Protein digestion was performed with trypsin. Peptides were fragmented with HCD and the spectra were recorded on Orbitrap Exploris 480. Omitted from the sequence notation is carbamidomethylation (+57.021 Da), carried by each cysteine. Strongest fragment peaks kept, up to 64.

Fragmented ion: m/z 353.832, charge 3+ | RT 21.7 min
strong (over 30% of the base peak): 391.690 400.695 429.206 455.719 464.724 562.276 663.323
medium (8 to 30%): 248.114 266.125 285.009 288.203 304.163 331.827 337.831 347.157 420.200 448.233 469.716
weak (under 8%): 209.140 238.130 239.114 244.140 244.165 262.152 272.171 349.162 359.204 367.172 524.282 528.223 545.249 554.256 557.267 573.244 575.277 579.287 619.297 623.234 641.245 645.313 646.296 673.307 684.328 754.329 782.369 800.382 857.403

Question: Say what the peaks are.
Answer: 239.114 internal HT | 266.125 internal AGH | 288.203 y2 | 367.172 internal AGHT | 391.690 y6-H2O++ | 400.695 y6++ | 420.200 y7-H2O++ | 429.206 y7++ | 448.233 y3 | 455.719 y8-H2O++ | 464.724 y8++ | 545.249 y4-NH3 | 562.276 y4 | 645.313 y5-H2O | 646.296 y5-NH3 | 663.323 y5 | 782.369 y6-H2O | 800.382 y6 | 857.403 y7

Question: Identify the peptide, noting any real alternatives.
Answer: MAGHTNCIR
Probability: 99%